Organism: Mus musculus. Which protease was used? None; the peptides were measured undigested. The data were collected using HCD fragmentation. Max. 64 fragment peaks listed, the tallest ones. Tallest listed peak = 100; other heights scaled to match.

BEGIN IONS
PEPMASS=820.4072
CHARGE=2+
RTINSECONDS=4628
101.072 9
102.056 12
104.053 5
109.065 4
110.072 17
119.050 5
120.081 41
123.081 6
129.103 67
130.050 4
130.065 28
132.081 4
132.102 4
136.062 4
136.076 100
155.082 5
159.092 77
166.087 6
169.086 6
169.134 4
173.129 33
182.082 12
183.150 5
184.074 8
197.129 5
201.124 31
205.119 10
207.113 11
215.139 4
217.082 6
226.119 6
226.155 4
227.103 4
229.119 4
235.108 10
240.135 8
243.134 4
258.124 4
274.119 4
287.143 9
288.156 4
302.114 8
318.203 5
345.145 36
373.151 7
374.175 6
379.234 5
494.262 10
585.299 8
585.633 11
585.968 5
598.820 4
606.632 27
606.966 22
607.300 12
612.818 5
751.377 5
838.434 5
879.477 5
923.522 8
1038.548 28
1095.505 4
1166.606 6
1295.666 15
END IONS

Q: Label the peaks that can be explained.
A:
y1	182.082
y2	345.145
b2	201.124
b3	288.156
b9	923.522
b10	1038.548
b11^2	612.818
b12	1295.666
a2	173.129
int(AY-CO)	207.113
int(SE)	217.082
int(KP)	226.155
int(ID)	229.119
int(AY)	235.108
int(WA)	258.124
int(DW-CO)	274.119
int(DW)	302.114
int(DWA)	373.151
int(PPAI)	379.234
int(PPAID)	494.262
Imm-E	102.056
Imm-Y	136.076
Imm-W	159.092

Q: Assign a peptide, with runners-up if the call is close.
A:
- SLSEKPPAIDWAYY (99%)

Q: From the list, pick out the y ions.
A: y1 and y2.

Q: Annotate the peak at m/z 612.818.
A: The peak at m/z 612.818 is the ion b11^2, which here means the first 11 residues (SLSEKPPAIDW), charge 2+.